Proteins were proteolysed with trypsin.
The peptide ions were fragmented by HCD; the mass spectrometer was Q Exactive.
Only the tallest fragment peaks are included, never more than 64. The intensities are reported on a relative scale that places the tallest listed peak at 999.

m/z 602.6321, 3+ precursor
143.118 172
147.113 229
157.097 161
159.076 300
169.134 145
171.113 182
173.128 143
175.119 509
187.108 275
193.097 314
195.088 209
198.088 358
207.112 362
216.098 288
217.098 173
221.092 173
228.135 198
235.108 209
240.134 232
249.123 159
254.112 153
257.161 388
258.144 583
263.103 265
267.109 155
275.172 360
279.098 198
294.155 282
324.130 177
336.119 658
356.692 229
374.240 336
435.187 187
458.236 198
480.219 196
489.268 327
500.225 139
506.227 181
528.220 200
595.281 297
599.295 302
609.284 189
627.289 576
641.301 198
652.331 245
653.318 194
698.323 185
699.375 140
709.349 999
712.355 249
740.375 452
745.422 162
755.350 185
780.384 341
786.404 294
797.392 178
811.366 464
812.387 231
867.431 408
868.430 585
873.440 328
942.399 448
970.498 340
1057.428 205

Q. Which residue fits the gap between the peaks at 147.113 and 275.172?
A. Gap of 128.059 observed, consistent with residue mass 128.059 for glutamine (Q).

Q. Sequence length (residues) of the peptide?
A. 18 residues.

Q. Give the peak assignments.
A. 147.113 y1+ +K; 275.172 y2+ +Q; 374.240 y3+ +V; 489.268 y4+ +D; 652.331 y5+ +Y; 709.349 y6+ +G; 780.384 y7+ +A; 867.431 y8+ +S; 157.097 b2+ +VG; 294.155 b3+ +H; 480.219 b5+ +EG; 627.289 b6+ +F; 740.375 b7+ +L; 868.430 b9+ +AG; 257.161 y2-H2O+; 258.144 y2-NH3+; 609.284 b6-H2O+; 599.295 a6+; 198.088 internal-GAS-H2O; 216.098 internal-GAS; 324.130 internal-GHE; 336.119 internal-GYD; 435.187 internal-GYDV; 506.227 internal-YDVQ

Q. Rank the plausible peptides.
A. VGHEGFLAGASAGYDVQK
Certainty: 99%
Not ruled out: none in contention

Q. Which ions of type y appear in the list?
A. y1, y2, y3, y4, y5, y6, y7 and y8.

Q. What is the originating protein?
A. Mitochondrial outer membrane protein porin (MMYC01_203159, A0A175VWW7), residues 142 to 159.